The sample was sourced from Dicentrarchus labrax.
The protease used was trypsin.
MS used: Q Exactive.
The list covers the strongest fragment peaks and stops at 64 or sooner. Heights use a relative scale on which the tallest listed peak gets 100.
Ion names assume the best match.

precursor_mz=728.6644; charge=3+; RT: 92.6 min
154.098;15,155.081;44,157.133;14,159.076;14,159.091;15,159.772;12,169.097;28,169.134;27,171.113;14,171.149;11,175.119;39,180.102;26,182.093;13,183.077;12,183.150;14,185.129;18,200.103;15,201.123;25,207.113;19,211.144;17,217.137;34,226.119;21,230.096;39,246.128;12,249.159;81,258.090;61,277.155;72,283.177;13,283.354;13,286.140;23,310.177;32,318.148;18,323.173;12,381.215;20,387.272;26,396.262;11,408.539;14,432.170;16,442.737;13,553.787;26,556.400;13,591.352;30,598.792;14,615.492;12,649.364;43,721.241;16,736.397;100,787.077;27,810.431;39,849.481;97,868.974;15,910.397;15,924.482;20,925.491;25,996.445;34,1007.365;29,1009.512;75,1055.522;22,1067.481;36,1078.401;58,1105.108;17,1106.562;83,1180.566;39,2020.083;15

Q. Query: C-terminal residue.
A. R, arginine.

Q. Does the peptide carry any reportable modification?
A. Yes, carbamidomethylation on C5 and carbamidomethylation on C11.

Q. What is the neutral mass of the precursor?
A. Take the m/z, subtract 1.00728, multiply what remains by 3, and you get 2182.971 Da.

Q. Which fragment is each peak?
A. 175.119 y1 +R, 387.272 y3 +VL, 649.364 y5 +FD, 736.397 y6 +S, 849.481 y7 +L, 1009.512 y8 +C[Carbamidomethyl], 1106.562 y9 +P, 553.787 y9++, 432.170 b3 +MYH, 721.241 b5 +EC[Carbamidomethyl], 1007.365 b8 +QTG, 1078.401 b9 +A, 226.119 int. GAP

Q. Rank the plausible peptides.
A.
1. MYHEC[Carbamidomethyl]QTGAPC[Carbamidomethyl]LSFDVLR (0.90)

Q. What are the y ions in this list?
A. y1, y3, y5, y6, y7, y8 and y9.